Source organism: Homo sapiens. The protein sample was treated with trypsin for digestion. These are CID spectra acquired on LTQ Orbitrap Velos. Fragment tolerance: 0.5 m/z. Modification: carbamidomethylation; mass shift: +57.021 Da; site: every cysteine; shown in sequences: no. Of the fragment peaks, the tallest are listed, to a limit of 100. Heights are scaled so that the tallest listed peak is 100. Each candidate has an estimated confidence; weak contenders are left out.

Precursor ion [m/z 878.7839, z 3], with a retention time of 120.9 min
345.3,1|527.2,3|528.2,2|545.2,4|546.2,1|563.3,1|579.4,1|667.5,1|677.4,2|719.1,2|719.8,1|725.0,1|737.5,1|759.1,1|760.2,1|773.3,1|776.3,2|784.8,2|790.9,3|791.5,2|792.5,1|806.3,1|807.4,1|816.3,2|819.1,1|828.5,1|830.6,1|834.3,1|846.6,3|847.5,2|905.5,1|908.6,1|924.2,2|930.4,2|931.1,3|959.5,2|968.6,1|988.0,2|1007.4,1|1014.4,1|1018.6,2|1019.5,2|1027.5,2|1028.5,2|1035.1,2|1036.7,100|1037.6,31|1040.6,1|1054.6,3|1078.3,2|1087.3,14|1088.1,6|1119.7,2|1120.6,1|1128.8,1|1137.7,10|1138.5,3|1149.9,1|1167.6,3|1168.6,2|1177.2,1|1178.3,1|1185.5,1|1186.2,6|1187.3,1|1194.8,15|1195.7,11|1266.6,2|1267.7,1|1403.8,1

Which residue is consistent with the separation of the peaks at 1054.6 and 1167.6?
The gap amounts to 113.0; the matching residue is leucine or isoleucine (L/I) at residue mass 113.1.

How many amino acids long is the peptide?
Residues: 23.

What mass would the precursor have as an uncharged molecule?
First m/z − 1.00728, then × 3: 2633.330 Da.

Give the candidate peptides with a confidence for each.
#1 VFNTTPDDLDLHVIYDVSHNIAK[+8.0142] [99%]

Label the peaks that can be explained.
1054.6: y9+; 1167.6: y10+; 988.0: y17++; 1036.7: y18++; 1087.3: y19++; 1137.7: y20++; 1194.8: y21++; 545.2: b5-H2O+; 546.2: b5-H2O+ iso1; 1168.6: y10+ iso1

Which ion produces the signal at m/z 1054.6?
The peak at m/z 1054.6 belongs to y9+, i.e. the last 9 residues (YDVSHNIAK), charge 1+.

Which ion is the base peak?
That's y18++ at m/z 1036.7, in other words the last 18 residues (PDDLDLHVIYDVSHNIAK), charge 2+.

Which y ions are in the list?
y9, y10, y17, y18, y19, y20 and y21.

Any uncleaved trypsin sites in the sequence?
No, none.